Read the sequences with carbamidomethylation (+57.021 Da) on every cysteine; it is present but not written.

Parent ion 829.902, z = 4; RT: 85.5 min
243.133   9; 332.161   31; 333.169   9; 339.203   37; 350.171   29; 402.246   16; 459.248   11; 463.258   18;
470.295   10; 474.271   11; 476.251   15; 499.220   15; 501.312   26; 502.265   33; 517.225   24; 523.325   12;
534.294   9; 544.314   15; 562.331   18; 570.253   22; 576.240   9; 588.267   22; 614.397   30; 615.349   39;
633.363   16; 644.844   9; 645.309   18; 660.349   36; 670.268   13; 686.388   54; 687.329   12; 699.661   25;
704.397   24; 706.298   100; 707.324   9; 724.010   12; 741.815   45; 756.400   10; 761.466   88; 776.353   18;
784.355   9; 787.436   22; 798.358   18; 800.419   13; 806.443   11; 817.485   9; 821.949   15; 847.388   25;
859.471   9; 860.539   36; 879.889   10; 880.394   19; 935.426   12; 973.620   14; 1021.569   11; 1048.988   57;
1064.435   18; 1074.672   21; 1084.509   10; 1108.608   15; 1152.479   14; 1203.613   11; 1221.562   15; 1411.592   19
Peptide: YSVIVAATASDAAPLQYLAPYSGCAMGEHFR
How sure: very high
Runners-up: -
Modified residues: only the fixed ones
Share of listed intensity explained: 54%
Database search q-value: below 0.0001
Residues whose order the peaks leave open: Y1-V3, V5-A6, T8-A12, P14-Q16, P20-Y21, G23-C24, G27-E28, H29-R31
Fragment assignments:
y3 459.248
y5 645.309
y6 776.353
y7 847.388
y9 1064.435
y10(2+) 576.240
y12 1411.592
y12(2+) 706.298
y13(2+) 741.815
y14(2+) 798.358
y15(2+) 879.889
y18(2+) 1048.988
y18(3+) 699.661
y19(2+) 1084.509
b3 350.171
b4 463.258
b6 633.363
b7 704.397
b3-18 332.161
b5-18 544.314
b6-18 615.349
b7-18 686.388
b8-18 787.436
internal-PLQ 339.203
internal-QYLA 476.251
internal-PLQY 502.265
y15(2+) isotope 880.394

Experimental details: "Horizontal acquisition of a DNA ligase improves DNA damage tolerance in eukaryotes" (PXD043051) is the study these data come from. Sample from Adineta vaga. Sample details: material: whole animal soluble protein extract. Proteins were cut into peptides with trypsin. Measurements were performed with timsTOF Pro as the instrument.